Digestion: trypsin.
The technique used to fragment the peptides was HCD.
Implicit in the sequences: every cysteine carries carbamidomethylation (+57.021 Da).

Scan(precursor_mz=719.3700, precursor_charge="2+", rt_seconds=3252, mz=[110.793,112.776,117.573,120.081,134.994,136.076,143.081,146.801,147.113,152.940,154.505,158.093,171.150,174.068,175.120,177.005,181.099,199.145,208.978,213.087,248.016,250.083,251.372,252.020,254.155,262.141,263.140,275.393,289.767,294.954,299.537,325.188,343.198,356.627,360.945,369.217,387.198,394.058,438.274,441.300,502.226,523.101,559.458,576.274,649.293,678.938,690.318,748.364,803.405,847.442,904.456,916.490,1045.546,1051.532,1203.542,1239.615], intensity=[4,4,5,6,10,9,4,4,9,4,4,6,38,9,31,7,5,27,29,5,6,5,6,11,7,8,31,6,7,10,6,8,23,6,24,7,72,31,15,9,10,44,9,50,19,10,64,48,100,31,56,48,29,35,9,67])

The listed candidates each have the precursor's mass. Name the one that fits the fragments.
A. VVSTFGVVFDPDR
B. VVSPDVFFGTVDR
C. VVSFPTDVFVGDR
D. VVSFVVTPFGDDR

VVSTFGVVFDPDR, candidate A.

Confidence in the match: fairly confident
Interpreted peaks: {"120.08": "imm F", "158.09": "y1-17", "171.15": "a2", "175.12": "y1", "199.15": "b2", "369.22": "b4-18", "387.20": "y3", "502.23": "y4", "649.29": "y5", "748.36": "y6", "847.44": "y7", "904.46": "y8", "1051.53": "b10", "1239.62": "y11"}